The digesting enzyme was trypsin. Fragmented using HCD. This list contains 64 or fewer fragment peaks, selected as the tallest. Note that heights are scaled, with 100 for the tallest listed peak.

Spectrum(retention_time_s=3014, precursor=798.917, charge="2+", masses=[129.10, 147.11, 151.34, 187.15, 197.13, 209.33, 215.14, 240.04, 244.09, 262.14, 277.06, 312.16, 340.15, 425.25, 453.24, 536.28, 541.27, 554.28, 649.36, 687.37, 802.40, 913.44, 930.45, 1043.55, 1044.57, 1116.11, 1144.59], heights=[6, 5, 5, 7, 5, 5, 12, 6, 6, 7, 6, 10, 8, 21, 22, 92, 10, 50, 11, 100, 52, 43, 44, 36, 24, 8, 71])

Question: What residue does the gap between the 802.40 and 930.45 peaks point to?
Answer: The step is 128.05; glutamine (Q) has residue mass 128.06 and matches it.

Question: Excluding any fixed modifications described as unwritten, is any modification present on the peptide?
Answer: Yes, specifically cyclisation to pyroglutamate on the N-terminus.

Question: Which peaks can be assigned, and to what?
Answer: y1 +K at 147.11 | y2 +D at 262.14 | y6 at 687.37 | y7 +D at 802.40 | y8 +Q at 930.45 | y9 +L at 1043.55 | y10 +T at 1144.59 | b3 +[Gln->pyro-Glu]-QDI at 340.15 | b4 +I at 453.24 | b5 +T at 554.28 | y1-H2O at 129.10 | y8-NH3 at 913.44 | b5-H2O at 536.28 | b6-H2O at 649.36 | a3 at 312.16 | internal IT-CO at 187.15 | internal IT-H2O at 197.13 | internal IT at 215.14 | internal QD at 244.09

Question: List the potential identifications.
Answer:
  [Gln->pyro-Glu]-QDIITLQDPTNLDK, 0.99

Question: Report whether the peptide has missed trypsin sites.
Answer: Zero.